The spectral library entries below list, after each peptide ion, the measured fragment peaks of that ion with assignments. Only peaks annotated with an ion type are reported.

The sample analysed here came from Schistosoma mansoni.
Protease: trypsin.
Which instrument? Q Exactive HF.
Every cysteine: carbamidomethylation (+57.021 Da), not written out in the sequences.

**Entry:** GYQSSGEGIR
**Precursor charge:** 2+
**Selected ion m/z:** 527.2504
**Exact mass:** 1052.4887
Mass | abundance (%) | label
:--- | :--- | :---
833.409 | 40 | y8
816.385 | 28 | y8-NH3
815.398 | 7 | y8-H2O
705.350 | 100 | y7
687.342 | 6 | y7-H2O
618.319 | 40 | y6
600.309 | 1 | y6-H2O
531.287 | 28 | y5
474.267 | 5 | y4
456.257 | 1 | y4-H2O
408.203 | 8 | y8-H2O++
349.150 | 3 | b3
345.224 | 18 | y3
328.198 | 2 | y3-NH3
292.129 | 1 | internal YQ
244.093 | 1 | internal GEG
221.092 | 10 | b2
216.098 | 3 | internal QS
198.087 | 3 | internal QS-H2O
193.097 | 61 | a2
188.103 | 1 | internal QS-CO
187.071 | 3 | internal GE
175.118 | 12 | y1
158.093 | 1 | y1-NH3
136.075 | 35 | immonium Y
101.071 | 31 | immonium Q
86.097 | 3 | immonium L/I
84.045 | 15 | immonium E-H2O
How sure: confident, 99%